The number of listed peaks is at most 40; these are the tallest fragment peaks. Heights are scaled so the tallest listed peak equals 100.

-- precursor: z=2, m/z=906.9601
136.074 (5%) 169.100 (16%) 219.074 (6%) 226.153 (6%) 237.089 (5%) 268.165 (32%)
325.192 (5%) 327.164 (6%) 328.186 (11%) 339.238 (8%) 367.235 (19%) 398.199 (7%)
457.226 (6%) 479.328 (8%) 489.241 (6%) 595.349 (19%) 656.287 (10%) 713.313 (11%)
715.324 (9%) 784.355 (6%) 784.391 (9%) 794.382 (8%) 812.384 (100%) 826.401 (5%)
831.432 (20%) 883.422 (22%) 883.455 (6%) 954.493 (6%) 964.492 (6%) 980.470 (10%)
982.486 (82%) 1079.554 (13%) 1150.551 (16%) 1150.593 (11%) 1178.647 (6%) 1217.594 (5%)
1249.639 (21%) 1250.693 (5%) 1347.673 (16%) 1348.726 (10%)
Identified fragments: 237.089: y(2) +MS, 831.432: y(8), 268.165: b(3) +VAP, 826.401: b(8), 883.422: b(9) +G, 982.486: b(10) +V, 1079.554: b(11) +P, 1150.593: b(12) +A, 1249.639: b(13) +V, 1348.726: b(14) +V, 964.492: b(10)-H2O, 954.493: a(10), 328.186: internal VID, 367.235: internal VPAV, 595.349: internal PAVVID
Best hit: VAPKGDEEGVPAVVIDMS, 0.99
PTMs: none
Monoisotopic mass: 1811.8975 Da
Error: +4.5 ppm
Intensity explained: 49%
Protein: Plastin-2 (LCP1, P13796)
Protein positions: 306-323
Organism: Homo sapiens
Neutral mass: 1811.906 Da
Stretches of unproven order: V1-P3, K4-E8, I15-D16, M17-S18

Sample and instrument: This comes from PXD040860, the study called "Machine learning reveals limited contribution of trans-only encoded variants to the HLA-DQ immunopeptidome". The sample under study is from Homo sapiens. Sample details: run type: fraction series; strain: IHW09090; material: HLA-homozygous B lymphoblastoid cells; medium: RPMI with 15% fetal bovine serum and sodium pyruvate; extract: HLA-DQ-bound peptides (SPVL3 antibody affinity eluate); fraction: RP-HPLC fraction 22. No protease digestion was performed before the peptides were measured. Instrument used: TripleTOF 5600.